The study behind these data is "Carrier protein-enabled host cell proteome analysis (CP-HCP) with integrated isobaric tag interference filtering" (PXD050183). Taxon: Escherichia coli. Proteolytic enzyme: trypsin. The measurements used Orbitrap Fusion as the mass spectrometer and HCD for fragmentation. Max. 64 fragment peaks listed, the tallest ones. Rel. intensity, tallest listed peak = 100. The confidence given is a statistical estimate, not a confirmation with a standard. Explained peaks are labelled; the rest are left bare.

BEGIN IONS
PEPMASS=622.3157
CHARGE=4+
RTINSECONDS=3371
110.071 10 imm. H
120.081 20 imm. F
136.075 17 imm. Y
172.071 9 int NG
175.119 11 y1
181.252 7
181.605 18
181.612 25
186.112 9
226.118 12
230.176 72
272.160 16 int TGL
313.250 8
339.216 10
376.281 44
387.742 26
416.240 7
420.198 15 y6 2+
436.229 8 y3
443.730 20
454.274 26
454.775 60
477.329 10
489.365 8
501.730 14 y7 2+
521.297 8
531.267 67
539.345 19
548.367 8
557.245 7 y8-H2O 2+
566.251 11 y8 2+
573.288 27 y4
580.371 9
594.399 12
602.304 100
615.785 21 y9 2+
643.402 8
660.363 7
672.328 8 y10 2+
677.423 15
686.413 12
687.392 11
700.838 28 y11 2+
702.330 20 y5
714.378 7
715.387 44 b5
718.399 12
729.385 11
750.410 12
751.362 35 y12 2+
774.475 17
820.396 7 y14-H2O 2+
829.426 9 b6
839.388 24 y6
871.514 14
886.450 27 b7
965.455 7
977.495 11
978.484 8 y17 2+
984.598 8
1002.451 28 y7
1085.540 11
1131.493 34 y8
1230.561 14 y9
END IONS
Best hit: (tmt)-ADDALNGVTGLVEYHEHFNR - 99%
PTMs: a TMT 6/10/11-plex tag on the N-terminus
Mass error: +5.9 ppm
Matched intensity: 39%
Bonds covered: 15 of 19
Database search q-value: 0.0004
Protein: Uncharacterized N-acetyltransferase YhbS (yhbS, P63419)
Measured neutral mass: 2485.234 Da
Termini: one end was not made by the enzyme
Residues the ladder does not order: A1-D3, A4-L5, F18-N19